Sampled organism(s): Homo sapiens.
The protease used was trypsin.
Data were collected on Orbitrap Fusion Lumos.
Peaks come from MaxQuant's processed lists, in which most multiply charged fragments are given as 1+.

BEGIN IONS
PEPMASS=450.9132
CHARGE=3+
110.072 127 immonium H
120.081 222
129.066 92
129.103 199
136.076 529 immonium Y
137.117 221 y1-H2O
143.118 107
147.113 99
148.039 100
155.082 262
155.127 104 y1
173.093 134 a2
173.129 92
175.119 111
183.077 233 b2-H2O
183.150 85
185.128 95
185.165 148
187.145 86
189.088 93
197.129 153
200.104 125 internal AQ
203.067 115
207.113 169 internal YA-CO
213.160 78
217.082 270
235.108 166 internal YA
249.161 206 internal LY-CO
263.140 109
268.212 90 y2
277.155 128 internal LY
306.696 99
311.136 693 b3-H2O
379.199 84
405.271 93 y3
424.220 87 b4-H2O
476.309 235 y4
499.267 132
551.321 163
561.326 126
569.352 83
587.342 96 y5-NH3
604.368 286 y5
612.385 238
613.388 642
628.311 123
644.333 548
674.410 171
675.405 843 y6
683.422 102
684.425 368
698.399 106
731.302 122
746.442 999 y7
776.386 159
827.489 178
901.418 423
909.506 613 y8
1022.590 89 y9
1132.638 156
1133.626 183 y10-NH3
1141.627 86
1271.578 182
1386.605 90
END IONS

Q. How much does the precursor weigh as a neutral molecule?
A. 1349.718 Da, obtained as 3 × (m/z − 1.00728).

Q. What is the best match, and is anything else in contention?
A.
1) EAQLYAAQAHLK(+8) | 0.99

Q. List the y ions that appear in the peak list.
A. y1, y2, y3, y4, y5, y6, y7, y8 and y9.

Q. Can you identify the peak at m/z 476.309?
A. mz=476.309; ion=y4; description=the last 4 residues (AHLK), charge 1+